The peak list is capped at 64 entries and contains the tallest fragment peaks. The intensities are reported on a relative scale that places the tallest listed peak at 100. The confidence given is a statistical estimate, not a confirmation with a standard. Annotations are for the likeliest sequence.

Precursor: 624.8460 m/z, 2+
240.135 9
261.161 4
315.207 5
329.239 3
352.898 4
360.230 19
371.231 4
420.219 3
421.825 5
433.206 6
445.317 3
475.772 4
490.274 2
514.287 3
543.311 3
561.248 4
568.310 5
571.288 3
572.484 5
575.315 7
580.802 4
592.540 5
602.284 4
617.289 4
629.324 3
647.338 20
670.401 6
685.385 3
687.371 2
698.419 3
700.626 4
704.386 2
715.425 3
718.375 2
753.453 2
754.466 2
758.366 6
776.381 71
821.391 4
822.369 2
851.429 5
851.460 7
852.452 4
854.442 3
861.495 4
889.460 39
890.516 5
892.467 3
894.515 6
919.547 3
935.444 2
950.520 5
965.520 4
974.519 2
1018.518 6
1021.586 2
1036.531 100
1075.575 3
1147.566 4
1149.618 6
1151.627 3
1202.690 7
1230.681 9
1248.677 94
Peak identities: y_3 +EER at 433.206, y_4 +K[hydroxyisobutyryl] at 647.338, y_5 +E at 776.381, y_6 +L at 889.460, y_7 +F at 1036.531, y_8 +L at 1149.618, y_8^2 at 575.315, b_3 +VLF at 360.230, y_4-18 at 629.324, y_5-18 at 758.366, y_7-18 at 1018.518, internal LF at 261.161
Best match: VLFLEK[hydroxyisobutyryl]EER
P(correct): 90%
Other possibilities: none in contention
Mods: hydroxyisobutyrylation on K6; Chemical formula: C57H93N13O18; Precursor error: +1.0 ppm; Share of listed intensity explained: 50%; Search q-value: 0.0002; Protein match: Amyloid beta A4 precursor protein-binding family B member 1-interacting protein (Apbb1ip, Q8R5A3); Organism: Mus musculus; Precursor neutral mass: 1247.677 Da

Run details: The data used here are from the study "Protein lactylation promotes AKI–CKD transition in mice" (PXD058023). Biological source: Mus musculus. The sample: material: kidney. Protein digestion was performed with trypsin. Instrument: timsTOF Pro. Processing: isotope clusters collapsed and converted to charge 1; other peaks left as measured.